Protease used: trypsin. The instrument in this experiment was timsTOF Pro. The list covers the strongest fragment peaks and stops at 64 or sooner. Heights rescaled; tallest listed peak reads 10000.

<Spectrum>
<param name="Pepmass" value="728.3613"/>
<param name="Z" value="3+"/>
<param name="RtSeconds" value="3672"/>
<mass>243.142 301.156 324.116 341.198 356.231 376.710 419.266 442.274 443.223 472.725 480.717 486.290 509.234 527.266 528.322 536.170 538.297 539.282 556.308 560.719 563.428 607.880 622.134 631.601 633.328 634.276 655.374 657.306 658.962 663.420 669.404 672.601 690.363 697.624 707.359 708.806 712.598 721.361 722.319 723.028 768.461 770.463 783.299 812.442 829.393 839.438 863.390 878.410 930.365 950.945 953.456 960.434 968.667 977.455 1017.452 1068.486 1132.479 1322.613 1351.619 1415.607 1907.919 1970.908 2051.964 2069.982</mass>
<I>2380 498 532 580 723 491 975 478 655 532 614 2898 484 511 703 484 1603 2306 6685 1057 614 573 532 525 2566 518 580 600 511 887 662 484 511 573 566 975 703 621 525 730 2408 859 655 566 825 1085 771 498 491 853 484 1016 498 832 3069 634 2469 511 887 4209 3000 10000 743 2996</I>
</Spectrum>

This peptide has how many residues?
19 residues long.

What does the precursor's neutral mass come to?
2182.062 Da, which is the difference m/z − 1.00728 multiplied by 3.

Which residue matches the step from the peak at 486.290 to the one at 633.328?
The two peaks differ by 147.038; this matches methionine (M) with oxidation, residue mass 147.035.

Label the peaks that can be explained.
- y4, 486.290
- y5, 633.328
- y7, 863.390
- y8, 960.434
- y8++, 480.717
- y9, 1017.452
- y9++, 509.234
- y10, 1132.479
- y12, 1415.607
- y17, 1970.908
- y18, 2069.982
- b6, 655.374
- b7, 768.461
- b17, 1907.919
- y9-CH4SO, 953.456
- y10-CH4SO, 1068.486
- y12-CH4SO, 1351.619
- y17-NH3++, 977.455
- y18-H2O, 2051.964
- internal-NK, 243.142
- internal-NKL, 356.231
- internal-AENK, 443.223

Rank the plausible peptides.
LVAENKLPWDGPDDM[Oxidation]PLEK 99%

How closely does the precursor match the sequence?
Theoretical m/z 728.3612; mass error +0.2 ppm.